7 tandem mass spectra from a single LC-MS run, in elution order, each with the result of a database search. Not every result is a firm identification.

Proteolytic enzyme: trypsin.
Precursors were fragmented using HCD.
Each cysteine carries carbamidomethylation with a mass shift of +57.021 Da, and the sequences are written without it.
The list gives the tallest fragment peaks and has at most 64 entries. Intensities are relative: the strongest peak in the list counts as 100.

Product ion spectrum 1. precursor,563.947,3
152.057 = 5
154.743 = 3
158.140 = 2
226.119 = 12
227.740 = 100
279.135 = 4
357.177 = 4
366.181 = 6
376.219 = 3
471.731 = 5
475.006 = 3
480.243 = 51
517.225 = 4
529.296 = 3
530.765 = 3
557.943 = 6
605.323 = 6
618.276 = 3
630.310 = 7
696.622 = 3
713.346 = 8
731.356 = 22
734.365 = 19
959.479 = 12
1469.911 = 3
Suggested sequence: SDKADLTPQETQGTAK, probability 90%
Share of listed intensity explained: 56%
Marked peaks:
226.119 → PQ internal
357.177 → b7-H2O++
366.181 → b7++
376.219 → y4+
471.731 → y9-NH3++
480.243 → y9++
517.225 → b5+
530.765 → y10++
557.943 → parent-H2O+++
605.323 → y6+
630.310 → b6+
713.346 → b7-H2O+
731.356 → b7+
734.365 → y7+
959.479 → y9+

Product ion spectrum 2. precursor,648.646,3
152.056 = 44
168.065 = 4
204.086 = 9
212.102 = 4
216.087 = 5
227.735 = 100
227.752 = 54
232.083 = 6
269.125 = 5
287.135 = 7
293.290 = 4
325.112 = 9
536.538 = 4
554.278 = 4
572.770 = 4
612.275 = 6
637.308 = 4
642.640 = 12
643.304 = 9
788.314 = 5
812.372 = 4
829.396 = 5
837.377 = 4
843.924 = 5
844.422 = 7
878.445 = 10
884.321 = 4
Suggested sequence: ASAGPGGGGPQTQTQM[Oxidation]NQLK, probability 60%
Marked peaks:
212.102 → b3-H2O+
269.125 → b4-H2O+
287.135 → b4+
554.278 → y9++
612.275 → b9+
642.640 → parent-H2O+++
829.396 → y16++
837.377 → b11+
878.445 → y7+

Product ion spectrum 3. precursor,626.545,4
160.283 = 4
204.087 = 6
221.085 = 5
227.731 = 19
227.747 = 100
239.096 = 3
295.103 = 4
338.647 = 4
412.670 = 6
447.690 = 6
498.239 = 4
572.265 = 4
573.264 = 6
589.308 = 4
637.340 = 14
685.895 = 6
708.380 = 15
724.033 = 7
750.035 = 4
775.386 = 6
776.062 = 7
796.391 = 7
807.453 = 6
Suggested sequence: HGEASSANSAGGPTSDAGAAVAPNPGPR, probability 60%
Marked peaks:
412.670 → b9-NH3++
447.690 → b10-H2O++
637.340 → y6+
708.380 → y7+
796.391 → y18++
807.453 → y8+

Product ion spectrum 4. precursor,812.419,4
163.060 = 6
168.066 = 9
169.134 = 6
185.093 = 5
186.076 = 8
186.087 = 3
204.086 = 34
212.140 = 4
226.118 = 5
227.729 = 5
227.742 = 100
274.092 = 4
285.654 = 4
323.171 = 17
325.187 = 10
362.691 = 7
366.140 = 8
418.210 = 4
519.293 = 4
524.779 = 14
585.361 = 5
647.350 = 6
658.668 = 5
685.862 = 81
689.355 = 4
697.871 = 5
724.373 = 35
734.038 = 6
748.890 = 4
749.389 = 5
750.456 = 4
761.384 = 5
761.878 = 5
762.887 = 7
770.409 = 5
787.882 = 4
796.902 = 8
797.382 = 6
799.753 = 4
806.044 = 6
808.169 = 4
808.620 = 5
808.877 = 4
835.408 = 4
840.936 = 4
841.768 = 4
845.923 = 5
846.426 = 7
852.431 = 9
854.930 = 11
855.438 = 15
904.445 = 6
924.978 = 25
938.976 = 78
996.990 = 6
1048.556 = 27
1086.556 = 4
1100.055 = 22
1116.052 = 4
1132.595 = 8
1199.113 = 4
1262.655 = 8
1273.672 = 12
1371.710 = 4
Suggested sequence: RANSVQASRPAPASMPSPAPPQPVQPGPPGGSR, probability 90%
Share of listed intensity explained: 55%
Marked peaks:
185.093 → PS internal
186.087 → AN internal
226.118 → PQ internal
285.654 → y6++
323.171 → PPQ internal
325.187 → QPV internal
362.691 → y8++
418.210 → y9-NH3++
519.293 → PPQPV internal
524.779 → y11++
647.350 → PPQPVQ internal
658.668 → b20+++
685.862 → y14++
724.373 → y8+
762.887 → b15++
797.382 → b8-NH3+
808.169 → parent-NH3++++
835.408 → y9-NH3+
841.768 → b25+++
845.923 → b17-H2O++
846.426 → b17-NH3++
852.431 → y9+
854.930 → b17++
855.438 → b17++ iso1
938.976 → b19++
1048.556 → y11+
1100.055 → b22++
1273.672 → y13+

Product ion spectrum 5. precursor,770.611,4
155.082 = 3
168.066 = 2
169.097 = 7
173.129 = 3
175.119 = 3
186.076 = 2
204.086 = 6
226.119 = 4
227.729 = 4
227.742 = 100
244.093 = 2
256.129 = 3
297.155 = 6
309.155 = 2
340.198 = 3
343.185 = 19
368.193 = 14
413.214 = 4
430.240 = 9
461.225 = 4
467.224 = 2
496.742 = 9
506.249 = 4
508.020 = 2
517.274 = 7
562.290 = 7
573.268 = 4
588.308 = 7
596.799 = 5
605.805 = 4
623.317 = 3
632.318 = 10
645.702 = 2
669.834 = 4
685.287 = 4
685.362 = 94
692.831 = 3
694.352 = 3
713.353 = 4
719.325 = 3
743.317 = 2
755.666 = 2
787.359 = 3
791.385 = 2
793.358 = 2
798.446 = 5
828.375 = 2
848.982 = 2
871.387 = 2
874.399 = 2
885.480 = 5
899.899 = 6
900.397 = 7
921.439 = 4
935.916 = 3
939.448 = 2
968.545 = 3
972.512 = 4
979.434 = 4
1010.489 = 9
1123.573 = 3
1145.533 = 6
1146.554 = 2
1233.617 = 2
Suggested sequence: GPAAAPASASASALSAGSSSSCSSSSSLPASPASR, probability 99%
Share of listed intensity explained: 51%
Marked peaks:
155.082 → b2+
169.097 → PA internal
175.119 → y1+
226.119 → b3+
256.129 → PAS internal
297.155 → b4+
340.198 → a5+
343.185 → y7++
368.193 → b5+
413.214 → y4-NH3+
430.240 → y4+
517.274 → y5+
588.308 → y6+
623.317 → b8+
685.362 → y7+
694.352 → b9+
798.446 → y8+
871.387 → y18++
885.480 → y9+
899.899 → y19++
900.397 → y19++ iso1
921.439 → b12-H2O+
939.448 → b12+
972.512 → y10+
1010.489 → b13+
1123.573 → b14+
1233.617 → y13+

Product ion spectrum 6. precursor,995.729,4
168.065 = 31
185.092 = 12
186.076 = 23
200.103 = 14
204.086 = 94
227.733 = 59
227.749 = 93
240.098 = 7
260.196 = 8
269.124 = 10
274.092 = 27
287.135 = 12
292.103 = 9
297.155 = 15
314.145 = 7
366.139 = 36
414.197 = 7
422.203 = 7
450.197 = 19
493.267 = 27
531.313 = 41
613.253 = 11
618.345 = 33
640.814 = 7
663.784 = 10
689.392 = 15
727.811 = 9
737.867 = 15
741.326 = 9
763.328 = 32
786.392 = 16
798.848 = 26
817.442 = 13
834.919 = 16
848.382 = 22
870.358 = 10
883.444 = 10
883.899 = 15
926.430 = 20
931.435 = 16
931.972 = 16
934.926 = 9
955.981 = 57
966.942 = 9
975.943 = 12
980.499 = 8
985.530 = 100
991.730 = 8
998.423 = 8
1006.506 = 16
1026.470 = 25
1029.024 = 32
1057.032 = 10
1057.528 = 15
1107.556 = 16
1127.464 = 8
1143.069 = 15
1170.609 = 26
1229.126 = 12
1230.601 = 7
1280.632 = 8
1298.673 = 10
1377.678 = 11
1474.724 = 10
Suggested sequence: ASQYYQEQEQAQAAVATTTPSTQAQQGQPAQASPSSIK, probability 99%
Share of listed intensity explained: 38%
Marked peaks:
260.196 → y2+
269.124 → b3-H2O+
287.135 → b3+
297.155 → QPA internal
314.145 → QQG internal
414.197 → PSTQ internal
422.203 → a4+
450.197 → b4+
493.267 → y10++
531.313 → y5+
618.345 → y6+
741.326 → b6+
817.442 → y8+
870.358 → b7+
955.981 → y19++
985.530 → y10+
998.423 → b8+
1006.506 → y20++
1057.032 → y21++
1057.528 → y21++ iso1
1107.556 → y22++
1127.464 → b9+
1143.069 → y23++
1170.609 → y12+
1298.673 → y13+

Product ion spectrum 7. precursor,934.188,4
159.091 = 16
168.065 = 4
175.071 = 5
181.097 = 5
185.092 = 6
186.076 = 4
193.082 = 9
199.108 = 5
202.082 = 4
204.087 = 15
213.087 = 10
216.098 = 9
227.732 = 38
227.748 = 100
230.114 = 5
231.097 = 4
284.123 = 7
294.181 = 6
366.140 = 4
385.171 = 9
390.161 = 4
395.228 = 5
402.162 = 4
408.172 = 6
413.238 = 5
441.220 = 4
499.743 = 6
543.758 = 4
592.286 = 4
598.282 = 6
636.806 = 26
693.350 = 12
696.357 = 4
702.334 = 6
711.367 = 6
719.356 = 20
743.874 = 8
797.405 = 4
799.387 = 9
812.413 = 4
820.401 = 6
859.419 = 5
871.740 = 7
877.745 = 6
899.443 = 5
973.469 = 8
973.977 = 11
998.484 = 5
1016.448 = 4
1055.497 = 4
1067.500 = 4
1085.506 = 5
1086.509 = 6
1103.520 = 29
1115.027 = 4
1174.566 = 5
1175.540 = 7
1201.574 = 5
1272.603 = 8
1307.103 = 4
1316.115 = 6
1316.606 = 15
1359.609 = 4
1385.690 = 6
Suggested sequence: SPSGPATLTSSSQALTETQTGQDWQAPDATPTLTNSS, probability 90%
Share of listed intensity explained: 35%
Marked peaks:
159.091 → imm. W
175.071 → y2-H2O+
185.092 → b2+
193.082 → y2+
284.123 → APD internal
385.171 → PDAT internal
390.161 → y4-H2O+
402.162 → TGQD internal
408.172 → y4+
413.238 → TPTL internal
598.282 → b7+
693.350 → b8-H2O+
702.334 → y7-NH3+
711.367 → b8+
719.356 → y7+
812.413 → b9+
820.401 → y8+
899.443 → b10+
1055.497 → b12-H2O+
1085.506 → y11-H2O+
1086.509 → y11-H2O+ iso1
1103.520 → y11+
1174.566 → y12+
1201.574 → b13+
1272.603 → b14+
1385.690 → b15+